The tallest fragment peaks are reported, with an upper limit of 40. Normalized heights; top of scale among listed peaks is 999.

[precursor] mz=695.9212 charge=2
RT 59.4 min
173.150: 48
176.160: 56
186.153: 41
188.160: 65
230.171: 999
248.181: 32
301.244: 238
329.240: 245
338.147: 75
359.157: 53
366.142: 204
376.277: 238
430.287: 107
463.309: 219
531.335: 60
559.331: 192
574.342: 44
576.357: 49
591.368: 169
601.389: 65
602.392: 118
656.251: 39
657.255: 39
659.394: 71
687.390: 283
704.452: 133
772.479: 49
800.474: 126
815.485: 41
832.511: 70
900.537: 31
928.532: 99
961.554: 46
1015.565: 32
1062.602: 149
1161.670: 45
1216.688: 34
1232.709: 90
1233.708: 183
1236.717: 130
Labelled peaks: 376.277 y1 +K(tmt), 463.309 y2 +S, 591.368 y3 +Q, 704.452 y4 +L, 832.511 y5 +Q, 961.554 y6 +E, 1062.602 y7 +T, 329.240 b1 +(tmt)-V, 430.287 b2 +T, 559.331 b3 +E, 687.390 b4 +Q, 800.474 b5 +L, 928.532 b6 +Q, 1015.565 b7 +S, 574.342 y3-17, 815.485 y5-17, 301.244 a1, 531.335 a3, 659.394 a4, 772.479 a5, 900.537 a6, 359.157 internal-TEQ, 230.171 intact tag
Likeliest peptide: (tmt)-VTEQLQSK(tmt)
Probability correct: 99%
PTMs: a TMT 6/10/11-plex tag on the N-terminus and a TMT 6/10/11-plex tag on K8; Molecular formula: C55[13C]8H109N13[15N]2O19; Calculated monoisotopic mass: 1389.8233 Da; Share of listed intensity explained: 74%; Cleavages seen: 7 of 7; Taxon: Mus musculus; Measured neutral mass: 1389.828 Da

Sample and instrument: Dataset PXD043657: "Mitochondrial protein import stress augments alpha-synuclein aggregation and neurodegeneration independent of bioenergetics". Species of origin: Mus musculus. Digested with trypsin. The mass spectrometer was Orbitrap Fusion Lumos.